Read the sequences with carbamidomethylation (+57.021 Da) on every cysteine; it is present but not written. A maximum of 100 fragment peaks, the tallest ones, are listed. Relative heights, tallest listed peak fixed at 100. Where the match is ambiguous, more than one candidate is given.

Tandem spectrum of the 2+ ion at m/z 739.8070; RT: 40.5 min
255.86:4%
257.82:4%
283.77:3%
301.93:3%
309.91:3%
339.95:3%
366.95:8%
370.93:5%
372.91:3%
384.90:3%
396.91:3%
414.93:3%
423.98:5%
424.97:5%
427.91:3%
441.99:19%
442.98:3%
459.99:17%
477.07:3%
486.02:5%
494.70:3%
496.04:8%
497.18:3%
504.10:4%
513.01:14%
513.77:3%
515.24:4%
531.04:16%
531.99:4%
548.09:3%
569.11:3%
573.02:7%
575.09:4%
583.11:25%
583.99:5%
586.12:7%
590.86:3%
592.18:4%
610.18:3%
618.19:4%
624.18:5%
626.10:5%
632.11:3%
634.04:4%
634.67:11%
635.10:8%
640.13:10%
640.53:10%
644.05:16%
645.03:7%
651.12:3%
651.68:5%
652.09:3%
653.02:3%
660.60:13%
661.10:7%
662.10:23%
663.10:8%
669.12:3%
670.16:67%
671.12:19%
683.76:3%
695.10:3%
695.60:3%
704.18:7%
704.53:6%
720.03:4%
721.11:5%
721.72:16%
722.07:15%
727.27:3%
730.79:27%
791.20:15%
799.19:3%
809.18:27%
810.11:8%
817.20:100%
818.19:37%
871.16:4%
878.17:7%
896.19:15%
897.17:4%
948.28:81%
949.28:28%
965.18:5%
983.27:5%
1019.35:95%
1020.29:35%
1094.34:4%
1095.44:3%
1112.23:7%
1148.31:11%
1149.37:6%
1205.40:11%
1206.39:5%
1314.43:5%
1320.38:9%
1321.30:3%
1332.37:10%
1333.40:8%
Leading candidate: ASN[Deamidated]GEAMFSSEGYK
Assignment confidence: 0.95
Explained intensity: 76% | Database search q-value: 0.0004 | Residues the ladder does not order: G12-Y13
Assignments: 255.86: b3-H2O, 441.99: b5-H2O, 459.99: b5, 496.04: y4, 497.18: y4 iso1, 513.01: b6-H2O, 531.04: b6, 531.99: b6 iso1, 583.11: y5, 583.99: y5 iso1, 644.05: b7-H2O, 660.60: y12 2+, 662.10: b7, 663.10: b7 iso1, 670.16: y6, 671.12: y6 iso1, 704.18: y13 2+, 730.79: precursor-H2O 2+, 791.20: b8-H2O, 799.19: y7-H2O, 809.18: b8, 810.11: b8 iso1, 817.20: y7, 818.19: y7 iso1, 878.17: b9-H2O, 896.19: b9, 897.17: b9 iso1, 948.28: y8, 949.28: y8 iso1, 965.18: b10-H2O, 983.27: b10, 1019.35: y9, 1020.29: y9 iso1, 1094.34: b11-H2O, 1095.44: b11-H2O iso1, 1112.23: b11, 1148.31: y10, 1149.37: y10 iso1, 1205.40: y11, 1206.39: y11 iso1, 1314.43: b13-H2O, 1320.38: y12, 1321.30: y12 iso1, 1332.37: b13, 1333.40: b13 iso1

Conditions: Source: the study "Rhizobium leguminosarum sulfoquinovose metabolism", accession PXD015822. Material from Rhizobium cf. leguminosarum was analysed. The sample: material: whole cell lysate; treatment: sulfoquinovose. Proteolysis: trypsin. Run on LTQ Orbitrap Elite, fragmented with CID. MS2 resolution: low (0.5 m/z tolerance).